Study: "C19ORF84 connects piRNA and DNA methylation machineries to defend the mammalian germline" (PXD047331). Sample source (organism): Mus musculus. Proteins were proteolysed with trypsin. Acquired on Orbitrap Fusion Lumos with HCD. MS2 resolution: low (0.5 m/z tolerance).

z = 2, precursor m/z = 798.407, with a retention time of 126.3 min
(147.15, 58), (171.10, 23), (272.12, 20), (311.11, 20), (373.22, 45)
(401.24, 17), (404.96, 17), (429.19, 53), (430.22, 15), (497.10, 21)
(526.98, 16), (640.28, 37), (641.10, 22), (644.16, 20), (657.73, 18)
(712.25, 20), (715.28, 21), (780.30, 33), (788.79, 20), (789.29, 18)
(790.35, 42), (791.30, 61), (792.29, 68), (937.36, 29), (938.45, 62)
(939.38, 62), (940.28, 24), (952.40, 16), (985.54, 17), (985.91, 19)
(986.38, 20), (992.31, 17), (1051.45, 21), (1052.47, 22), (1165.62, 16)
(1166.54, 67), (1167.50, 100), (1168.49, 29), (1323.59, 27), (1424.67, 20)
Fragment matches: 147.15 = y1, 373.22 = y3, 497.10 = b5, 640.28 = y6, 644.16 = b6, 715.28 = b7, 789.29 = prec-H2O 2+, 790.35 = prec-NH3 2+, 938.45 = b9-H2O, 952.40 = y9
What it could be:
1) [Gln->pyro-Glu]-QQEAGFALQPGLPEK, probability 90%
Formula: C72H110N18O23; Calculated mass: 1594.7991 Da; Cleavages seen: 6 of 14; Precursor neutral mass: 1594.799 Da